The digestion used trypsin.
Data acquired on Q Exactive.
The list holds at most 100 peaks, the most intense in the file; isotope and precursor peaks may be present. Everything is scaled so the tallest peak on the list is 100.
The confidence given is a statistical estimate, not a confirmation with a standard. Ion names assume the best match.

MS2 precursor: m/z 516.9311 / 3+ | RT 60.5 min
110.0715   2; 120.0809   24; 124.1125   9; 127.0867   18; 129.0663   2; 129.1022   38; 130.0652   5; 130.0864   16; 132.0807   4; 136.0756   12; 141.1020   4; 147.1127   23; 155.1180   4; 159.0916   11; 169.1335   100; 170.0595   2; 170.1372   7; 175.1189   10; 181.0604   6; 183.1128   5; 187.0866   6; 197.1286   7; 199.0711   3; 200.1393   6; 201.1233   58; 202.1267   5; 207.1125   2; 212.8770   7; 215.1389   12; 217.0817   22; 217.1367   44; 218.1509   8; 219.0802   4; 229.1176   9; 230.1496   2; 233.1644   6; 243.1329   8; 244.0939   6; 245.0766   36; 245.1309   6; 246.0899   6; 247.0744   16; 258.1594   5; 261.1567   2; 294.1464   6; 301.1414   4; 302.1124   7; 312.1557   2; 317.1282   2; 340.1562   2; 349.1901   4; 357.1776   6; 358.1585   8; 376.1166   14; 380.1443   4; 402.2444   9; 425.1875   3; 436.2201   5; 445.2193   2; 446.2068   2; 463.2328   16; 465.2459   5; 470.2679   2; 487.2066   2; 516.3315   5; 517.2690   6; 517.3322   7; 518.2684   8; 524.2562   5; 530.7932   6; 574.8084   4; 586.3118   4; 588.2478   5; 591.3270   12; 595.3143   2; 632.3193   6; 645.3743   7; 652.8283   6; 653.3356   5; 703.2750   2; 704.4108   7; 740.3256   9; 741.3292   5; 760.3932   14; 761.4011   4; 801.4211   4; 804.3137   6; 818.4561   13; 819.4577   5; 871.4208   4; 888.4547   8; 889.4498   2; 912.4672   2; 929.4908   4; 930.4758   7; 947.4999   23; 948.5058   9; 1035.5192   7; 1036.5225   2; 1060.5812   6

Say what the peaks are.
201.1233 y2-NH3, 217.1367 a2, 129.1022 y1-H2O, 947.4999 y8, 147.1127 y1, 130.0864 y1-NH3, 463.2328 y4, 376.1166 int(MDE), 818.4561 y7, 591.3270 y5, 948.5058 y8 isotope, 218.1509 y2, 358.1585 int(DEI), 930.4758 y8-NH3, 704.4108 y6, 1060.5812 y9, 357.1776 int(IEN), 245.1309 b2, 652.8283 y11 2+, 530.7932 y9 2+, 200.1393 y2-H2O, 202.1267 y2-NH3 isotope, 465.2459 y8-H2O 2+, 653.3356 y11 2+ isotope, 819.4577 y7 isotope, 349.1901 y3, 586.3118 y10-H2O 2+, 929.4908 y8-H2O, 801.4211 y7-NH3, 487.2066 int(DEIE), 317.1282 int(NMA), 470.2679 int(NLKN), 446.2068 y4-NH3, 595.3143 y10 2+, 445.2193 y4-H2O

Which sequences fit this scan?
LMDEIENLKNMAK, near certain

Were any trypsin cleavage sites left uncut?
1 in total, after K9.

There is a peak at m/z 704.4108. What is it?
m/z 704.4108 represents y6, namely the last 6 residues (LKNMAK), charge 1+.

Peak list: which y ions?
y1, y2, y3, y4, y5, y6, y7, y8, y9, y10 and y11.